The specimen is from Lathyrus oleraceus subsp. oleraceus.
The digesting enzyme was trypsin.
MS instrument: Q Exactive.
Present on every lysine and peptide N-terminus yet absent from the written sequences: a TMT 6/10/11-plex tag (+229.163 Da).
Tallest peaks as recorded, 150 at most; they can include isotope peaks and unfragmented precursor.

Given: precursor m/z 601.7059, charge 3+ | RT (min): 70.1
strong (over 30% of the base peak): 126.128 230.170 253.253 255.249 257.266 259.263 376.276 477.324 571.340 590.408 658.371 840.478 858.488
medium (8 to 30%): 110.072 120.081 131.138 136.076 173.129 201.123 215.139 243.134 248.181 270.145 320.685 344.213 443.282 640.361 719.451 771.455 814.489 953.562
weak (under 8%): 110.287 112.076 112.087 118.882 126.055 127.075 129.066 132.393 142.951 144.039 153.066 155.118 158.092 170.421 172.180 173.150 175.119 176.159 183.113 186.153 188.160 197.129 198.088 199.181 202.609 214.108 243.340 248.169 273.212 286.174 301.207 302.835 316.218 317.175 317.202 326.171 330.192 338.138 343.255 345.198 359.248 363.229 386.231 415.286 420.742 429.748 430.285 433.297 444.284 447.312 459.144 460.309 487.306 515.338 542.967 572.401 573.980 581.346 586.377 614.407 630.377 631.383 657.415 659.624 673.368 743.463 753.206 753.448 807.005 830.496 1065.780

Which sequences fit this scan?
{"NVQSLSILEITK": 0.99}

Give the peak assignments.
376.276,y1
477.324,y2
590.408,y3
719.451,y4
487.306,y11+++
344.213,b1
443.282,b2
571.340,b3
658.371,b4
771.455,b5
858.488,b6
359.248,y1-NH3
572.401,y3-H2O
640.361,b4-H2O
753.448,b5-H2O
840.478,b6-H2O
953.562,b7-H2O
316.218,a1
415.286,a2
630.377,a4
743.463,a5
830.496,a6
173.129,internal SL-CO
183.113,internal SL-H2O
197.129,internal IT-H2O
201.123,internal SL
215.139,internal IT
243.134,internal LE
230.170,tag ion
126.128,tag reporter
131.138,tag reporter
444.284,b2 iso1
631.383,a4 iso1